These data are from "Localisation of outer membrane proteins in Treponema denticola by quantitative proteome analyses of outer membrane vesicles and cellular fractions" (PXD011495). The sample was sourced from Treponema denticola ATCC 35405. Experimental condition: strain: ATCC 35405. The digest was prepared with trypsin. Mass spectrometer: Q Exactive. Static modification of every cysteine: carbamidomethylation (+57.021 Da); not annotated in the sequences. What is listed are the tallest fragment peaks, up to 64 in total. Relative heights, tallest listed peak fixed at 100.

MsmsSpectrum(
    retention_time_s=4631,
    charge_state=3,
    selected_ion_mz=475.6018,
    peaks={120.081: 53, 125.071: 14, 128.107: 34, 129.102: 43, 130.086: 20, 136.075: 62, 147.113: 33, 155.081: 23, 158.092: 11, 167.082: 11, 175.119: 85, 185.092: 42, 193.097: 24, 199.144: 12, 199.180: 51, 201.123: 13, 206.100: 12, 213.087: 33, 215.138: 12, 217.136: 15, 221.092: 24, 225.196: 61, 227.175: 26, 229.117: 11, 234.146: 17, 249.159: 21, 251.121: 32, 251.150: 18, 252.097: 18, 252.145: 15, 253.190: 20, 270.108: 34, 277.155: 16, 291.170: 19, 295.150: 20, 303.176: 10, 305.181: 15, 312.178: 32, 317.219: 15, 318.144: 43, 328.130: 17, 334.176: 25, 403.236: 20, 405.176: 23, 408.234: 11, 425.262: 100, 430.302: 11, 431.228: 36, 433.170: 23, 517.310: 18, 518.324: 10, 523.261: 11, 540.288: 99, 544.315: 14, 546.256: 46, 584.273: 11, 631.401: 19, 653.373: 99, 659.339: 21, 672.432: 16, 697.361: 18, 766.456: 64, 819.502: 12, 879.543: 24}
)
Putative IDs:
#1 DPGYLIILDIHR, probability 99%
Mods: none; Explained intensity: 66%; Backbone bonds with an ion: 10 of 11; Organism: Treponema denticola
Fragment matches: 136.075 -> Y immonium; 155.081 -> internal-PG; 158.092 -> y1-NH3; 175.119 -> y1; 185.092 -> a2; 193.097 -> internal-GY-CO; 199.180 -> internal-LI-CO; 201.123 -> internal-LD-CO; 213.087 -> b2; 221.092 -> internal-GY; 227.175 -> internal-LI; 229.117 -> internal-LD; 249.159 -> internal-YL-CO; 251.150 -> internal-IH; 252.097 -> b3-H2O; 270.108 -> b3; 277.155 -> internal-YL; 295.150 -> y2-NH3; 312.178 -> y2; 318.144 -> internal-PGY; 334.176 -> internal-GYL; 405.176 -> a4; 408.234 -> y3-NH3; 425.262 -> y3; 431.228 -> internal-PGYL; 433.170 -> b4; 523.261 -> y4-NH3; 540.288 -> y4; 544.315 -> internal-PGYLI; 546.256 -> b5; 653.373 -> y5; 659.339 -> b6; 766.456 -> y6; 879.543 -> y7